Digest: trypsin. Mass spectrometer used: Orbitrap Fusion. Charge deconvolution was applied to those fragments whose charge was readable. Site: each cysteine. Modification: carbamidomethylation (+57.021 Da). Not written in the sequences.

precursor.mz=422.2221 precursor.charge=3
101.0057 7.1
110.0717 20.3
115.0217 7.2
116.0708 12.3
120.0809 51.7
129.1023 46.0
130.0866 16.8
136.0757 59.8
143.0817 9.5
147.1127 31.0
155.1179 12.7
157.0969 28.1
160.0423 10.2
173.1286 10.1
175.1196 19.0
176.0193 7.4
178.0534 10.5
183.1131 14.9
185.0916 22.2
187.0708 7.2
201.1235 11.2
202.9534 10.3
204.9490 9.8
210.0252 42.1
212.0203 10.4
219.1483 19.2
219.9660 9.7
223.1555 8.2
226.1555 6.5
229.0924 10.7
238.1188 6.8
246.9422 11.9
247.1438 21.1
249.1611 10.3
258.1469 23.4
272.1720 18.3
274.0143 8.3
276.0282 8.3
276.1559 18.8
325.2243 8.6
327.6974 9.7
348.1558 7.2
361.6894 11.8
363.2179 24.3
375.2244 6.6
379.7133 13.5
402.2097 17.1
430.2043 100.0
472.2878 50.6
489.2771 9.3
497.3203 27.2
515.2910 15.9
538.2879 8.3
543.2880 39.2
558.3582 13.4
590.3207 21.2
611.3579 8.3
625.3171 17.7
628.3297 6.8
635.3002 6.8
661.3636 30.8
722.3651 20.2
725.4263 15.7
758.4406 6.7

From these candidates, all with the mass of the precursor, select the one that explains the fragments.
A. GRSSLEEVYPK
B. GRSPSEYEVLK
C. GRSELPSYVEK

The answer is C. A count of matched b and y ions gives 1 for A, 1 for B and 9 for C.

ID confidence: very high, 99%
Identified fragments: b4 430.2043; Imm-Y 136.0757; y1-H2O 129.1023; b5 543.2880; y1 147.1127; y2-H2O 258.1469; y6 722.3651; y2 276.1559; y5 625.3171; a4 402.2097; y1-NH3 130.0866; a5 515.2910; y6²⁺ 361.6894; y4 538.2879; internal PSY 348.1558; y3 375.2244